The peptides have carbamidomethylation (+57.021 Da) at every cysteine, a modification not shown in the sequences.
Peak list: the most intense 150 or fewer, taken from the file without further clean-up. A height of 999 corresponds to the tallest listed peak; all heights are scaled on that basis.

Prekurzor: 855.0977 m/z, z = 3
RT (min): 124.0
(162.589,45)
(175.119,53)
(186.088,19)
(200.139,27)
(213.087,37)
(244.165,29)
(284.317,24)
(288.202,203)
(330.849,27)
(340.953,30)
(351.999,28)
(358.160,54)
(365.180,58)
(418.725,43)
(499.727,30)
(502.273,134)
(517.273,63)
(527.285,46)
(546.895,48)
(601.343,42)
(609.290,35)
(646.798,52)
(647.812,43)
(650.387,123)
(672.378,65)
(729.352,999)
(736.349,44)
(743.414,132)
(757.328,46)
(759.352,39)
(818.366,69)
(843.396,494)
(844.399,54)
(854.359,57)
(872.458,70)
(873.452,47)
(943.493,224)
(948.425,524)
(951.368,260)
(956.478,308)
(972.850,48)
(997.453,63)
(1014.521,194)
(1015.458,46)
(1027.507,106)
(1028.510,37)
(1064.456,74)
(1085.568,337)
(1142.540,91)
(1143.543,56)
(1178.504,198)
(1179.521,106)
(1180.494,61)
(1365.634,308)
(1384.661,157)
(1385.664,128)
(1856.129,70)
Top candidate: GSVTQAHLEEAGNAIAAAEAAVQQAR
P(correct): 90%
Mods: none
Chemical formula: C106H175N35O39
Error: -2.9 ppm
Bond coverage: 11 of 25
Peak identities: y1 175.119 | y4 502.273 | y5 601.343 | y6 672.378 | y7 743.414 | y8 872.458 | y9 943.493 | y10 1014.521 | y11 1085.568 | b13++ 647.812 | b14 1365.634

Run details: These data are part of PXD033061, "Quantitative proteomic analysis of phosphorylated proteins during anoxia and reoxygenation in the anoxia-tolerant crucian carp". The sample originates from Carassius carassius. Recorded for this sample: material: brain; extract: phosphopeptides (TiO2 enrichment). The protease here was trypsin. Source instrument: Q Exactive.